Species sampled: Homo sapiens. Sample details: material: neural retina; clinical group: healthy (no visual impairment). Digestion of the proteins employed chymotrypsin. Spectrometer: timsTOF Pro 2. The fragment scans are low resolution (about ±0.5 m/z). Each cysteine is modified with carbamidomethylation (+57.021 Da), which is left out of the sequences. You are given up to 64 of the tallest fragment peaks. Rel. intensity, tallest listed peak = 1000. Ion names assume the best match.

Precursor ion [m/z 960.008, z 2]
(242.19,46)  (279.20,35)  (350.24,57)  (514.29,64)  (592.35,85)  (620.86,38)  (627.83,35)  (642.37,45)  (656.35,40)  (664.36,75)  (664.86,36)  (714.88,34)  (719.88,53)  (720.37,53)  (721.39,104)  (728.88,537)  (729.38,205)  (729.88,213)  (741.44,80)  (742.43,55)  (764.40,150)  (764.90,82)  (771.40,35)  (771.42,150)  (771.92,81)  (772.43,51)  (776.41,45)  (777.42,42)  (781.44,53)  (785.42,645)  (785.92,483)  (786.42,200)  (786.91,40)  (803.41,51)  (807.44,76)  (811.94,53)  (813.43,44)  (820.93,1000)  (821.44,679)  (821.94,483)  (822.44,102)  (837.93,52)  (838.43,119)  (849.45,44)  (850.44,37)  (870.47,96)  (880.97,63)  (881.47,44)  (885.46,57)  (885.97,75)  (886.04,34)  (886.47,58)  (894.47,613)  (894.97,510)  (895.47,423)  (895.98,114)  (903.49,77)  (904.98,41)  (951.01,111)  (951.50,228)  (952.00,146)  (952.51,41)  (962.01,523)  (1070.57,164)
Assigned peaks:
| m/z | ion |
|---|---|
| 279.20 | y2 +FL |
| 350.24 | y3 +A |
| 592.35 | y5 +EI |
| 721.39 | y6 +E |
| 849.45 | y7 +Q |
| 781.44 | y13^2 |
| 514.29 | b4 |
| 642.37 | b5 +K |
| 741.44 | b6 +V |
| 870.47 | b7 +E |
| 1070.57 | b9 +SL |
| 728.88 | b12^2 +QEE |
| 785.42 | b13^2 +I |
| 820.93 | b14^2 +A |
| 894.47 | b15^2 +F |
| 951.01 | precursor-H2O^2 |
Leading candidate: DLERKVESLQEEIAFL
Probability: 0.99
Modifications: none | Elemental formula: C85H139N21O29 | Monoisotopic mass: 1918.0048 Da | Explained intensity: 37% | Cleavages seen: 12 of 15 | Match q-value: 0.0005 | Organism: Homo sapiens | Precursor neutral mass: 1918.001 Da | Stretches of unproven order: D1-E3, S8-L9